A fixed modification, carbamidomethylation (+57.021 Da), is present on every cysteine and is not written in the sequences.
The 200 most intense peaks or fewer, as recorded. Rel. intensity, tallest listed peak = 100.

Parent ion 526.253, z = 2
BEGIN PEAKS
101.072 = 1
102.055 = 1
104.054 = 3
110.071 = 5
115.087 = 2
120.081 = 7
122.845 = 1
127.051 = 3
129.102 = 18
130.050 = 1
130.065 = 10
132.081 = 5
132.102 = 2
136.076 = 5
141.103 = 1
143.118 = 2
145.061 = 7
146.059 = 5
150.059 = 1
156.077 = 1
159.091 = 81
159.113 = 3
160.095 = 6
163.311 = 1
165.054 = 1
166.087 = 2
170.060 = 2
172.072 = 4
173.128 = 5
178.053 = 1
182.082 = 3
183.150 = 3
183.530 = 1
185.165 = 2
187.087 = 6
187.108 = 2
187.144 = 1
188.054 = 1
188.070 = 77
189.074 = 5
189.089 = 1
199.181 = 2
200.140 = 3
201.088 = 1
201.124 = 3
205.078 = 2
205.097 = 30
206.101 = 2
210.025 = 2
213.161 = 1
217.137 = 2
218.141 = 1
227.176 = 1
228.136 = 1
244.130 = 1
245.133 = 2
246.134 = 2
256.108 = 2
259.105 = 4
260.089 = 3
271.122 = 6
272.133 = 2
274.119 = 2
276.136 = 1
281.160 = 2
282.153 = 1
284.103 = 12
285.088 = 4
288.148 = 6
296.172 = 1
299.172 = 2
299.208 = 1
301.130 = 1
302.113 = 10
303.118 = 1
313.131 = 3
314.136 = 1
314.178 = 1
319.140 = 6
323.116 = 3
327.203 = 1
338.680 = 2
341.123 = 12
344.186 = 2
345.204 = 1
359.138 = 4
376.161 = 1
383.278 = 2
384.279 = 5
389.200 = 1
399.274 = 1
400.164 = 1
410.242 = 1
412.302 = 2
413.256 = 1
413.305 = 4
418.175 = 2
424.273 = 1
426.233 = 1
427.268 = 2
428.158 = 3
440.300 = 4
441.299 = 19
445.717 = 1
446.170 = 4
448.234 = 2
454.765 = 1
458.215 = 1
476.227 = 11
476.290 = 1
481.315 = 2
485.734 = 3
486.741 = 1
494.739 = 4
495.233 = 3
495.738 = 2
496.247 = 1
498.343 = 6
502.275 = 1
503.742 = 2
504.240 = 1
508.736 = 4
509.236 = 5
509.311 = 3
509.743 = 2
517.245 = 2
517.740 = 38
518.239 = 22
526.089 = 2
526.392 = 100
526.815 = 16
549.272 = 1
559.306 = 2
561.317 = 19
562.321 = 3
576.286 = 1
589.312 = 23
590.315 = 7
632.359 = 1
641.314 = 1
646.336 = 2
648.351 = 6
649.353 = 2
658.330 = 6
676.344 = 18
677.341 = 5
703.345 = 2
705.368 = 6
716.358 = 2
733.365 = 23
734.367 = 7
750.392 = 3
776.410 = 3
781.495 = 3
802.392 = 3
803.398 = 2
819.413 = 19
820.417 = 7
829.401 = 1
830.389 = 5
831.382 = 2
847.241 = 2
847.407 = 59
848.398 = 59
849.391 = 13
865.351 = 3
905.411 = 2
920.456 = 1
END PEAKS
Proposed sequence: MRTSISGNW, probability 99%
Formula: C44H70N14O14S; Matched intensity: 46%; Backbone bonds with an ion: 8 of 8; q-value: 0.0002
Matched peaks: 104.054: imm. M, 127.051: internal SG-H2O, 145.061: internal SG, 159.091: imm. W, 160.095: imm. W M+1, 172.072: internal GN, 173.128: internal SI-CO, 187.087: y1-H2O, 201.124: internal SI, 205.097: y1, 206.101: y1 M+1, 259.105: internal SGN, 271.122: b2-NH3, 288.148: b2, 301.130: y2-H2O, 302.113: y2-NH3, 303.118: y2-NH3 M+1, 319.140: y2, 359.138: y3-NH3, 376.161: y3, 389.200: b3, 446.170: y4-NH3, 448.234: a4, 458.215: b4-H2O, 476.227: b4, 517.245: precursor-H2O++, 517.740: precursor-NH3++, 518.239: precursor-NH3++ M+1, 561.317: a5, 562.321: a5 M+1, 589.312: b5, 590.315: b5 M+1, 648.351: a6, 649.353: a6 M+1, 658.330: b6-H2O, 676.344: b6, 677.341: b6 M+1, 705.368: a7, 733.365: b7, 734.367: b7 M+1, 819.413: a8, 820.417: a8 M+1, 829.401: b8-H2O, 830.389: b8-NH3, 847.407: b8, 920.456: y8

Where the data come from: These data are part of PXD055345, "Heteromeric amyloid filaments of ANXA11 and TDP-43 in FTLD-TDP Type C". The origin of the sample is Homo sapiens. Sample conditions: material: prefrontal cortex, sarkosyl-insoluble filament extract; clinical group: FTLD-TDP type C; extract: sarkosyl-insoluble, chymotrypsin digest; fraction: 3. The digesting enzyme was chymotrypsin. Instrument = Q Exactive Plus; fragmentation = HCD.